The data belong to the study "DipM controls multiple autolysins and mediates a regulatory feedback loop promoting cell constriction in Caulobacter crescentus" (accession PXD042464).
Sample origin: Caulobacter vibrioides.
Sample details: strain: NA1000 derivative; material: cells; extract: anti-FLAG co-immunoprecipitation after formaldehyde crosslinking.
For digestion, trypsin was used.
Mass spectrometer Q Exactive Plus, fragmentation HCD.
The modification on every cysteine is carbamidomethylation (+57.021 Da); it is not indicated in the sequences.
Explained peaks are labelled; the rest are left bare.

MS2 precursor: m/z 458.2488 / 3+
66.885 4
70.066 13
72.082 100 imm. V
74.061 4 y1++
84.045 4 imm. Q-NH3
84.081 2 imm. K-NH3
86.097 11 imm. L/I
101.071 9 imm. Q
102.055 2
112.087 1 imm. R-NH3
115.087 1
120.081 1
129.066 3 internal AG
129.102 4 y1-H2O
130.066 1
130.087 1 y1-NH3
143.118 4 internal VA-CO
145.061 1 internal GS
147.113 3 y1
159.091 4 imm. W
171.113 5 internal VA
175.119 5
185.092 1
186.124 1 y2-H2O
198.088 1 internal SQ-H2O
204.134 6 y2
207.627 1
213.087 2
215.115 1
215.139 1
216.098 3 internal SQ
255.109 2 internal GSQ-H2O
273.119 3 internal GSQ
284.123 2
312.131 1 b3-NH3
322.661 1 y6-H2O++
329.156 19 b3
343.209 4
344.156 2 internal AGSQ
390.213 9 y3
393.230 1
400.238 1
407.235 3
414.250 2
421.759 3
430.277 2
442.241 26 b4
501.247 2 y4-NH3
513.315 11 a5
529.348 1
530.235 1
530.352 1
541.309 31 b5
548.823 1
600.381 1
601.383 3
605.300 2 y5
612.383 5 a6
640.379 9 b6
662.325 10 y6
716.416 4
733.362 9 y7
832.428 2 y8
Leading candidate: RGDIVVAGSQWGK (prob. 0.99)
Modified residues: none; Molecular formula: C60H97N19O18; Mass error: -1.0 ppm; Matched intensity: 83%; Species: Caulobacter vibrioides; Order not fixed by the main ion series: R1-D3, S9-Q10